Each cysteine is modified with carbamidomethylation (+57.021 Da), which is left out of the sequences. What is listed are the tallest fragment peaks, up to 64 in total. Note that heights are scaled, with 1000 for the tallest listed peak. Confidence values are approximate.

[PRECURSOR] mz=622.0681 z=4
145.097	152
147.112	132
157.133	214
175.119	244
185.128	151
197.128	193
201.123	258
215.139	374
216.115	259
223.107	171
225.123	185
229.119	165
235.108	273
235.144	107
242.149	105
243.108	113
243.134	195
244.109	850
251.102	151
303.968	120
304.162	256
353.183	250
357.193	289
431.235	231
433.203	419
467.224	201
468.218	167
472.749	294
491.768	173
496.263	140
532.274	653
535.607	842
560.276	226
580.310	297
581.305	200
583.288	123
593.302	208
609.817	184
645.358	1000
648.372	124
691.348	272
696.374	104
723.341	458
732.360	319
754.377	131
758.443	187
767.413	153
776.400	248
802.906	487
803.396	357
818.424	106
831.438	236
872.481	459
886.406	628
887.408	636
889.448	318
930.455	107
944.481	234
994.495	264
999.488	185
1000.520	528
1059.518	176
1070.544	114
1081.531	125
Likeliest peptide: LSAYTATPEAVYGASHVAISPSHR
Probability correct: 90%
Elemental formula: C110H169N31O35; Theoretical neutral mass: 2484.2397 Da; Mass error: +1.4 ppm; Matched intensity: 14%; Cleavages seen: 11 of 23; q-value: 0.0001; Protein: leucine--tRNA ligase (LARS2, E1B768); Position in protein: 296-319; Neutral mass: 2484.243 Da
Peaks accounted for:
  175.119 y1
  201.123 b2
  496.263 y4
  581.305 y11^2+
  583.288 y5
  593.302 y17^3+
  609.817 y12^2+
  691.348 y13^2+
  696.374 y6
  767.413 y7
  776.400 y15^2+
  889.448 y17^2+
Likely interfering peptide: GWLYYEAGQR, charge 2, m/z 621.80; its peaks: b2 244.109, b3 357.193, y4 431.235, y5 560.276, y6 723.341, y7 886.406, y8 999.488

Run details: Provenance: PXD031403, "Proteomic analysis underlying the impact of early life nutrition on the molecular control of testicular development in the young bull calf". The sample was obtained from Bos taurus. Conditions of this sample: material: testes parenchyma. The protease used was trypsin. Tandem mass spectra were obtained on Q Exactive by means of HCD fragmentation.